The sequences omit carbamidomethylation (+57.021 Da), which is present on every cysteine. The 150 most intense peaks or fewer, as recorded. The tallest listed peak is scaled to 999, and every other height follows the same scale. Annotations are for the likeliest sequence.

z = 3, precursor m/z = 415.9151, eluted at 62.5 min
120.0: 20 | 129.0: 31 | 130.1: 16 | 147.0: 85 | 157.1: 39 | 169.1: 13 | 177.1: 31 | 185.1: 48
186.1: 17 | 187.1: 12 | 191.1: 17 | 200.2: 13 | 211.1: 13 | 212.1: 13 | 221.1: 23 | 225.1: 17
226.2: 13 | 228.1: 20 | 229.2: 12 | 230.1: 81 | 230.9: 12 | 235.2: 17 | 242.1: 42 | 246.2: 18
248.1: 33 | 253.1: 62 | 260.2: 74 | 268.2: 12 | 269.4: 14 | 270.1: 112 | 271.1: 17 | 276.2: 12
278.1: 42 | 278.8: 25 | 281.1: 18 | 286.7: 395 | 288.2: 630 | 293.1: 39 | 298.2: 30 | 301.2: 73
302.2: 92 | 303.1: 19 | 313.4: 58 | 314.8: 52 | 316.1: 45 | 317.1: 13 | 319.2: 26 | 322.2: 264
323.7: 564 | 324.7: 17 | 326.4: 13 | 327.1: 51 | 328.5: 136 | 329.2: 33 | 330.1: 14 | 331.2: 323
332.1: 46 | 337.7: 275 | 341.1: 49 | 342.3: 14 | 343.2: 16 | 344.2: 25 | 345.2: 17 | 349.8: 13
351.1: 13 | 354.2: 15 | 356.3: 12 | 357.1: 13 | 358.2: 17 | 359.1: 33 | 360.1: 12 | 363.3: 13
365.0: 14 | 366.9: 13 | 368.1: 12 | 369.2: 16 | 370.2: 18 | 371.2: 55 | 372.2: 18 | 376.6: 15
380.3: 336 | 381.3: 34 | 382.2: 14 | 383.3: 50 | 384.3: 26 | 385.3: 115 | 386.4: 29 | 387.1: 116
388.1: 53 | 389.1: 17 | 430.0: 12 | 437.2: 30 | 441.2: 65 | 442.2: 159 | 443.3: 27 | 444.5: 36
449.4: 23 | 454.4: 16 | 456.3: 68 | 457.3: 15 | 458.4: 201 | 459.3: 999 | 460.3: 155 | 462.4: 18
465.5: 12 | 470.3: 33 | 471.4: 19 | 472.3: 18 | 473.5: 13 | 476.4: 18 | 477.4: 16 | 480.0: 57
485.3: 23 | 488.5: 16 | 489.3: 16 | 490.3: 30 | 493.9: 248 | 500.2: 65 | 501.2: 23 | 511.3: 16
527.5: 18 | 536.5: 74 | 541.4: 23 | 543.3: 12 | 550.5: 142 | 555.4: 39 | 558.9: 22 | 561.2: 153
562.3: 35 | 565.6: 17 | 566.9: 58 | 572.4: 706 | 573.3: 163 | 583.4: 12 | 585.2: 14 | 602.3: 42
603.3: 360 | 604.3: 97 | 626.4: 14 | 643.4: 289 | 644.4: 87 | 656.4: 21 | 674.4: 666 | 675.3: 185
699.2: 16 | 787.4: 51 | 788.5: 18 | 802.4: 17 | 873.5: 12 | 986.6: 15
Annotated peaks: 129.0 y1-H2O; 147.0 y1; 230.1 y4^2+; 253.1 b2-NH3; 260.2 y2; 270.1 b2; 286.7 y5^2+; 302.2 b5^2+; 322.2 y6^2+; 331.2 y3; 337.7 b6^2+; 371.2 a3; 385.3 b7-H2O^2+; 441.2 y4-H2O; 442.2 y4-NH3; 443.3 y4-NH3 13C; 456.3 b4; 457.3 b4 13C; 458.4 b8^2+; 459.3 y4; 460.3 y4 13C; 493.9 b9^2+; 550.5 b10^2+; 566.9 y10^2+; 572.4 y5; 573.3 y5 13C; 603.3 b5; 604.3 b5 13C; 643.4 y6; 644.4 y6 13C; 674.4 b6; 675.3 b6 13C; 787.4 b7; 788.5 b7 13C
Peptide call: IREGFALQALK
Estimated confidence: 0.99
Modified residues: none
Elemental formula: C57H96N16O15
Monoisotopic mass: 1244.7241 Da
Explained intensity: 60%
Observed mass: 1244.723 Da
Residues whose order the peaks leave open: E3-G4

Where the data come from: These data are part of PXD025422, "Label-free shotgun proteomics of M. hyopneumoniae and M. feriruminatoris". Species listed for the study: Mesomycoplasma hyopneumoniae 232 and Mycoplasma feriruminatoris. Sample details: strain: 232; material: cells; medium: Hayflick medium without glucose with 0.5% sodium pyruvate; time: 48 h growth. Proteolysis: trypsin. Spectra were recorded on LTQ Orbitrap Velos using CID fragmentation. The fragment scans are low resolution (about ±0.5 m/z).